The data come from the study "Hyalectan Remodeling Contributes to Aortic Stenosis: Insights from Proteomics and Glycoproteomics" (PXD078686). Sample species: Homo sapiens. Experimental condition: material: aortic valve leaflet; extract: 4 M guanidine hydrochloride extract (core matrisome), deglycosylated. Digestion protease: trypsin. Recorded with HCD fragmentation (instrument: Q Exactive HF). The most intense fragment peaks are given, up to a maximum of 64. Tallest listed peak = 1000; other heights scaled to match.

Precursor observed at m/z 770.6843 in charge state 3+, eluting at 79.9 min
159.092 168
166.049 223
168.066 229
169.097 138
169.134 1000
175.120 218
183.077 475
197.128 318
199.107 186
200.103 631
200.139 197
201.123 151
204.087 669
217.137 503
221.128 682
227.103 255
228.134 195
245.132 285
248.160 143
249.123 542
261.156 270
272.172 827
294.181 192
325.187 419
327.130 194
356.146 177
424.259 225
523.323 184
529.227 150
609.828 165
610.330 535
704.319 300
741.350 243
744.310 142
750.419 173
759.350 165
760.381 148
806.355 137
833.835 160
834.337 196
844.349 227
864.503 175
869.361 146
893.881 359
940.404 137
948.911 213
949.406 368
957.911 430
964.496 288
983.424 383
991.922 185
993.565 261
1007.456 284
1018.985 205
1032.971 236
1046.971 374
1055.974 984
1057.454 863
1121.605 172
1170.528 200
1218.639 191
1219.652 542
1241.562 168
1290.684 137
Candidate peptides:
* AQPVQVAEGSEPDGFWEALGGK with a calcium ion in place of two protons (+37.947 Da); the site is not settled 40%
Precursor neutral mass: 2309.031 Da
Peaks accounted for: y3 +GGK = 261.156, y14 2+ = 744.310, y16 2+ +AE = 844.349, y17 2+ +V = 893.881, y18 2+ +Q = 957.911, y19 2+ +V = 1007.456, y20 2+ +P = 1055.974, y20 3+ = 704.319, b2 +AQ = 200.103, y18-H2O 2+ = 948.911, y18-NH3 2+ = 949.406, y20-H2O 2+ = 1046.971, b2-NH3 = 183.077, int. LGG = 228.134, int. QPV = 325.187, int. PVQV = 424.259, imm W = 159.092